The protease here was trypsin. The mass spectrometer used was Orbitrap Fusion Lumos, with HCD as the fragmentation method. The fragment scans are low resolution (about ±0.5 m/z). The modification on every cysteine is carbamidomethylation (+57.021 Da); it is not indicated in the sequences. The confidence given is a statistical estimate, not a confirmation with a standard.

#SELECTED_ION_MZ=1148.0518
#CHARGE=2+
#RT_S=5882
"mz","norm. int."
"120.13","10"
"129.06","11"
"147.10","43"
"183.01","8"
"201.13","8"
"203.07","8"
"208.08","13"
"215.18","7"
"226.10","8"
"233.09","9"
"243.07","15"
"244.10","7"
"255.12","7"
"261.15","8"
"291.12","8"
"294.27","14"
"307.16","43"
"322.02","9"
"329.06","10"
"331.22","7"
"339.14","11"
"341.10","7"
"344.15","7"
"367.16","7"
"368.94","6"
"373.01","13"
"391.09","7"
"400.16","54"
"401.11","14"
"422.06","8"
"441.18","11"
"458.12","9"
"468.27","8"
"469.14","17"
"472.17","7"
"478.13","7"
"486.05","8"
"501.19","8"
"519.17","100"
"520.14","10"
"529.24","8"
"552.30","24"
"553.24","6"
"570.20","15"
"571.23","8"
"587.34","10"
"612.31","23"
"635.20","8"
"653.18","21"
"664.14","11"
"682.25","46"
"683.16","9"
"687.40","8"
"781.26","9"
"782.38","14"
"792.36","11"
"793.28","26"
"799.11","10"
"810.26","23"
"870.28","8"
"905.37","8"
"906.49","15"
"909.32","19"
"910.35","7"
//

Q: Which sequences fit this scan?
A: QPIFTTQQEAELVQYPDCK
Estimated confidence: very strong

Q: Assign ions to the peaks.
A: 120.13 [F immonium] | 129.06 [y1-H2O] | 147.10 [y1] | 208.08 [b2-H2O] | 226.10 [b2] | 307.16 [y2] | 339.14 [b3] | 422.06 [y3] | 468.27 [b4-H2O] | 469.14 [b4-NH3] | 501.19 [y4-H2O] | 519.17 [y4] | 520.14 [y4 13C] | 570.20 [b5-NH3] | 587.34 [b5] | 682.25 [y5] | 683.16 [y5 13C] | 793.28 [y6-NH3] | 810.26 [y6] | 905.37 [y15^2] | 909.32 [y7] | 910.35 [y7 13C]